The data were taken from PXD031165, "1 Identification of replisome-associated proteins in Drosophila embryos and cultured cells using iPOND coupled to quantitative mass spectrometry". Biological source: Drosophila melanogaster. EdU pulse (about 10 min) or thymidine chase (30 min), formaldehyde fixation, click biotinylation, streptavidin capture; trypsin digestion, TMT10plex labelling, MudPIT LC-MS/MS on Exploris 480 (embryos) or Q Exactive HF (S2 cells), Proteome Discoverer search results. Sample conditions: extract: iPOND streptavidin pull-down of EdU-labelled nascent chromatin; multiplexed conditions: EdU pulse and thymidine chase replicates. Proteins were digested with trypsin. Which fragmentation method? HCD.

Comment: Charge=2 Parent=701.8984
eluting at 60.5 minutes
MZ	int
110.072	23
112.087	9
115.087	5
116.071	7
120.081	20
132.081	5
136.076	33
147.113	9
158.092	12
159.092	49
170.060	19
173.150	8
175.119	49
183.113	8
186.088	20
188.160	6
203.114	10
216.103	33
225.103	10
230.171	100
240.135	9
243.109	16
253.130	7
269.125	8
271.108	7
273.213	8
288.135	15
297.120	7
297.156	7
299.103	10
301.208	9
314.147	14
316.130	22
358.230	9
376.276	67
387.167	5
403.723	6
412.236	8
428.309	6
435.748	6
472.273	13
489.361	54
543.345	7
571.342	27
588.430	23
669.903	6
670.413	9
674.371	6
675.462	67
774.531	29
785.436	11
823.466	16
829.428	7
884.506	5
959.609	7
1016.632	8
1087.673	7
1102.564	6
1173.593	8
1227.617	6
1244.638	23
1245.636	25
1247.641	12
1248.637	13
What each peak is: 376.276 -> y1; 489.361 -> y2; 588.430 -> y3; 675.462 -> y4; 774.531 -> y5; 959.609 -> y7; 1016.632 -> y8; 1087.673 -> y9; 316.130 -> b2; 387.167 -> b3; 288.135 -> a2; 186.088 -> internal-AGG; 243.109 -> internal-GGQ; 314.147 -> internal-AGGQ; 159.092 -> W immonium; 230.171 -> whole tag
Best candidate: WEAGGQVSVIK[TMT6plex] [secure]
Formula: C61[13C]4H104N15[15N]O18 | Error: +0.2 ppm | Order not shown by the fragments: W1-E2, G5-Q6